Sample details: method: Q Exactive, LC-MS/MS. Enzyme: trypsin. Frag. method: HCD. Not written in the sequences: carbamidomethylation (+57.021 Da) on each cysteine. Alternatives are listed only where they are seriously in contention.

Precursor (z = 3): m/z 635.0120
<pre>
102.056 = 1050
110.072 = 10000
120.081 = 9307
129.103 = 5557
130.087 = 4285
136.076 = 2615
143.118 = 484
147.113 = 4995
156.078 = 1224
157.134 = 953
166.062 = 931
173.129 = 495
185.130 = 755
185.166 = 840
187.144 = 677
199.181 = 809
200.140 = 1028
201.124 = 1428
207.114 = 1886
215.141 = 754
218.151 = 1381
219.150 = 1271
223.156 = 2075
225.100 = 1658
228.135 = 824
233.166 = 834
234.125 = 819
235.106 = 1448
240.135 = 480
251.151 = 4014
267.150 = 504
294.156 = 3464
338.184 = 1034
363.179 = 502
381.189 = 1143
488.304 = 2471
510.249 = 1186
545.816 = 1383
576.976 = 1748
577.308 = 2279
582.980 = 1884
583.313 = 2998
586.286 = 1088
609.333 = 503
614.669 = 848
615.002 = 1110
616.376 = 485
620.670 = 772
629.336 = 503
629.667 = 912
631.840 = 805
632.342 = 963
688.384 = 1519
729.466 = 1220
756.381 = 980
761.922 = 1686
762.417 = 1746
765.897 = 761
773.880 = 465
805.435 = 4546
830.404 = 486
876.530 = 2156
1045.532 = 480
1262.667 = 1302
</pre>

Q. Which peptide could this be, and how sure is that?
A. (+43.01)-LHSFLGDDVFLRELAK
Certainty: near certain, 99%

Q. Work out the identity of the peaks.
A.
* 102.056 = imm E
* 110.072 = imm H
* 120.081 = imm F
* 129.103 = a1
* 130.087 = y1-NH3
* 147.113 = y1
* 157.134 = int LA-CO
* 185.130 = int LA
* 200.140 = y2-H2O
* 201.124 = y2-NH3
* 207.114 = int SF-CO
* 218.151 = y2
* 225.100 = int HS
* 235.106 = int SF
* 294.156 = b2
* 363.179 = b3-H2O
* 381.189 = b3
* 488.304 = y8(2+)
* 510.249 = b4-H2O
* 545.816 = y9(2+)
* 582.980 = y15(3+)
* 583.313 = y15(3+) iso1
* 616.376 = y5
* 629.336 = prec-NH3(3+)
* 629.667 = prec-NH3(3+) iso1
* 631.840 = y11(2+)
* 632.342 = y11(2+) iso1
* 688.384 = y12(2+)
* 729.466 = y6
* 761.922 = y13(2+)
* 762.417 = y13(2+) iso1
* 805.435 = y14(2+)
* 876.530 = y7
* 1262.667 = y11